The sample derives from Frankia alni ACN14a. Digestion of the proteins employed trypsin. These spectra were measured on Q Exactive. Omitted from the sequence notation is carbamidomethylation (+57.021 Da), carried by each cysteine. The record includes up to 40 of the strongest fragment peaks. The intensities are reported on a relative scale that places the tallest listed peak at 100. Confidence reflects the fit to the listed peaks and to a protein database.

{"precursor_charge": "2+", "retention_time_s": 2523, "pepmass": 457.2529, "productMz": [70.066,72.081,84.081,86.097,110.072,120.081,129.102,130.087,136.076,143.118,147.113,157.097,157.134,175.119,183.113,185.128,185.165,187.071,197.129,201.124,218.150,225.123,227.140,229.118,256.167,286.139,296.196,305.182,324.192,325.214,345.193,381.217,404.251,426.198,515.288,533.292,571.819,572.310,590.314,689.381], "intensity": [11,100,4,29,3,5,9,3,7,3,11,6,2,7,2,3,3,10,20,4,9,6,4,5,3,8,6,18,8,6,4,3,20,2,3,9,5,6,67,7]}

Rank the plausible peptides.
[Gln->pyro-Glu]-QLVGEVSAK, high, 99%

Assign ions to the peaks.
[(147.113, "y1"), (218.150, "y2"), (305.182, "y3"), (404.251, "y4"), (533.292, "y5"), (590.314, "y6"), (689.381, "y7"), (345.193, "y7++"), (225.123, "b2"), (324.192, "b3"), (381.217, "b4"), (129.102, "y1-H2O"), (130.087, "y1-NH3"), (201.124, "y2-NH3"), (515.288, "y5-H2O"), (197.129, "a2"), (296.196, "a3"), (157.097, "int(VG)"), (187.071, "int(GE)"), (229.118, "int(EV)"), (286.139, "int(VGE)"), (72.081, "immonium V"), (84.081, "immonium K-NH3"), (86.097, "immonium L/I")]